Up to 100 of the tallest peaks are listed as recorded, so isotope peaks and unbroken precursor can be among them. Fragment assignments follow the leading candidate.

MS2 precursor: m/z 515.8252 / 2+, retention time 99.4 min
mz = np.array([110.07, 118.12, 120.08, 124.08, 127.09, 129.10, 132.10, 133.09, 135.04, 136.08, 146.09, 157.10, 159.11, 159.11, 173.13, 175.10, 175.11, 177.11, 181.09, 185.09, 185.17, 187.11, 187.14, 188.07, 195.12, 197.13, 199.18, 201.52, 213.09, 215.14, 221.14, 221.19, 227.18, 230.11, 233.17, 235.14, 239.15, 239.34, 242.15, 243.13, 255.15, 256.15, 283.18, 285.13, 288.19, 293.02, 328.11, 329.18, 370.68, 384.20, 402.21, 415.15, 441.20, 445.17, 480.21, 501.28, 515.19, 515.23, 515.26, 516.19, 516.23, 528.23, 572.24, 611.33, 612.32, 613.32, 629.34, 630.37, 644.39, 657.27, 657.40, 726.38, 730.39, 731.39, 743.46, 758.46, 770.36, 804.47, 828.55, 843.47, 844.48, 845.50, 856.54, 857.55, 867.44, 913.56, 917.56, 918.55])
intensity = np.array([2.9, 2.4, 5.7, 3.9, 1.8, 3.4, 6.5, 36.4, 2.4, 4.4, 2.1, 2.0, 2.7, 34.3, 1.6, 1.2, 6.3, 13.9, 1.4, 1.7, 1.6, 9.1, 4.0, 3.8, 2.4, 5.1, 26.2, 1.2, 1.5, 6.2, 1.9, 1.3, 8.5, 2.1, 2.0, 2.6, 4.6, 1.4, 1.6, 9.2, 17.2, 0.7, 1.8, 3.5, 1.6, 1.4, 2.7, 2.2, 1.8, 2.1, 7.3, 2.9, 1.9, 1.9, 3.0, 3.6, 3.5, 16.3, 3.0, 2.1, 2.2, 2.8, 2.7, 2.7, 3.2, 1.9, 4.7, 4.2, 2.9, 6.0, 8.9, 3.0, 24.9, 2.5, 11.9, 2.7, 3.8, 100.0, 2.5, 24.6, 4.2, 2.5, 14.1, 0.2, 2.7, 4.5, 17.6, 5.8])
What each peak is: 175.11 = y2 +GV | 288.19 = y3 +L | 657.40 = y6 +NRV | 804.47 = y7 +F | 917.56 = y8 +L | 227.18 = b2 +IL | 644.39 = b5 +FNR | 743.46 = b6 +V | 856.54 = b7 +L | 913.56 = b8 +G | 157.10 = y2-18 | 199.18 = a2 | 828.55 = a7 | 120.08 = imm F | 857.55 = b7 isotope
Proposed sequence: ILFNRVLGV
Conf.: very strong, 99%
Next best: none close
Molecular formula: C49H83N13O11; Calculated mass: 1029.6335 Da; Precursor error: +2.3 ppm; Cleavages seen: 7 of 8; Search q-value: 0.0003; Protein match: Cytosolic phospholipase A2 (PLA2G4A, P47712); Taxon: Homo sapiens

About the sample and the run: The sample analysed here came from Homo sapiens. HLA class I immunopeptidomics of primary colorectal tumours was combined with matched RNA-seq. The aim was to find tumour-associated and aberrantly expressed tumour-specific antigens, and to test whether microsatellite-stable tumours are antigen poor compared with microsatellite-unstable ones. Each tumour gave one immunoprecipitation, injected twice. Conditions of this sample: material: primary tumor tissue (rectum); clinical group: rectum adenocarcinoma; extract: HLA class I peptides (W6/32 immunoprecipitation). Enzyme field: none; sample not digested. Note that the instrument was Orbitrap Ascend.